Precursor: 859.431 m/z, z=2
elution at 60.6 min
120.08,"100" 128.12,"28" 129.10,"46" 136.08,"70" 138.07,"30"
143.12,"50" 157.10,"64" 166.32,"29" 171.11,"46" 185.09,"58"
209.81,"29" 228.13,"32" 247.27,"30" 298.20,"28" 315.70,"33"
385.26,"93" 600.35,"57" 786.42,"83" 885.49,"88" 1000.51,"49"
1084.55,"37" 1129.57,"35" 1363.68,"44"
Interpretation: AVSPSFEDVWSQPRL
Confidence in the match: near certain
PTMs: none
Monoisotopic mass: 1716.8471 Da
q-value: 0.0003
Residues the ladder does not order: A1-V2, S3-P4, S5-F6, S11-Q12, P13-L15
Marked peaks: immonium F 120.08, a2 143.12, int(SP-CO) 157.10, b2 171.11, int(SP) 185.09, y3 385.26, y5 600.35, y6 786.42, y7 885.49, y8 1000.51, y9 1129.57, y11 1363.68

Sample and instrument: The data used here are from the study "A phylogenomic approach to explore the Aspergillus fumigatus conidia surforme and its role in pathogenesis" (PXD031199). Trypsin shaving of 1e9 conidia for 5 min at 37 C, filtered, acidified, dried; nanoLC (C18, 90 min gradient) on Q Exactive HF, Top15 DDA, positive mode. Sample conditions: material: conidial surface peptides (trypsin shaving); medium: potato dextrose agar. The digest was prepared with trypsin. Measured on Q Exactive HF.